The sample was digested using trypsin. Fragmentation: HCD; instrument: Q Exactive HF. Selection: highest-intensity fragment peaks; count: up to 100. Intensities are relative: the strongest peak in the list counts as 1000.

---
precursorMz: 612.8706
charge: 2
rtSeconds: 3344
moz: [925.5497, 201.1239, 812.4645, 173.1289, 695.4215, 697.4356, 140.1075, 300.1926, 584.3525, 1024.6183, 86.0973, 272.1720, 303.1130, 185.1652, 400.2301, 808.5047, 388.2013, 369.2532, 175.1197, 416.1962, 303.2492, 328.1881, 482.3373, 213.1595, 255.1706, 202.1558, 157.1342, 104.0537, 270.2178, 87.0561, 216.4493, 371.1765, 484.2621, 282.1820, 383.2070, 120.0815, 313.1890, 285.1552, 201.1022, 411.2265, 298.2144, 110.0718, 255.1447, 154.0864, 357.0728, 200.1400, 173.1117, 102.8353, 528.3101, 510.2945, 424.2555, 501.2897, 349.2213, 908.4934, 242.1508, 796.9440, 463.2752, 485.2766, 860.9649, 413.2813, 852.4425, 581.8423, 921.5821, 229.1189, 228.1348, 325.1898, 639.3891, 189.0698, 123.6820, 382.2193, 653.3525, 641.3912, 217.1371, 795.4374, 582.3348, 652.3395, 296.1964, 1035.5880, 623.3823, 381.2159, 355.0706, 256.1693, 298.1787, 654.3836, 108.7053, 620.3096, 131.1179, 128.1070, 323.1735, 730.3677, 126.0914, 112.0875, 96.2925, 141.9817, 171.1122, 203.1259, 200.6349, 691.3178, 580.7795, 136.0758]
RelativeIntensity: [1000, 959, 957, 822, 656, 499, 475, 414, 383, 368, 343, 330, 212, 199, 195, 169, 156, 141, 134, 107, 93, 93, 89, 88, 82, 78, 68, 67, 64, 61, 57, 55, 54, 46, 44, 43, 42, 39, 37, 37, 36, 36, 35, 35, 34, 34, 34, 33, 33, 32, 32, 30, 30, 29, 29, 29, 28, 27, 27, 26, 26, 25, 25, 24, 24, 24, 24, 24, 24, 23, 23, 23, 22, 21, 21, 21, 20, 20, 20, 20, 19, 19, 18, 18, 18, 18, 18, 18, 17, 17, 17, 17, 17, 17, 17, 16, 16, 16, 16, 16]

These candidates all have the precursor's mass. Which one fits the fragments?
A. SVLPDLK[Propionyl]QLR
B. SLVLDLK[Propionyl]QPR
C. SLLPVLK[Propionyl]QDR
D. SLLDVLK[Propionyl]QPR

B
b and y ions matched: 4 for A, 15 for B, 3 for C and 10 for D.

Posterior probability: 0.90
Peak identities:
175.1197	y1+
272.1720	y2+
400.2301	y3+
584.3525	y4+
697.4356	y5+
349.2213	y5++
812.4645	y6+
925.5497	y7+
463.2752	y7++
1024.6183	y8+
201.1239	b2+
300.1926	b3+
413.2813	b4+
528.3101	b5+
641.3912	b6+
255.1447	y2-NH3+
382.2193	y3-H2O+
383.2070	y3-NH3+
795.4374	y6-NH3+
282.1820	b3-H2O+
510.2945	b5-H2O+
623.3823	b6-H2O+
173.1289	a2+
185.1652	internal-LV-CO
213.1595	internal-LV
229.1189	internal-LD
270.2178	internal-LK[Propionyl]-CO
298.2144	internal-LK[Propionyl]
313.1890	internal-K[Propionyl]Q
328.1881	internal-VLD
86.0973	imm L/I
112.0875	imm R-NH3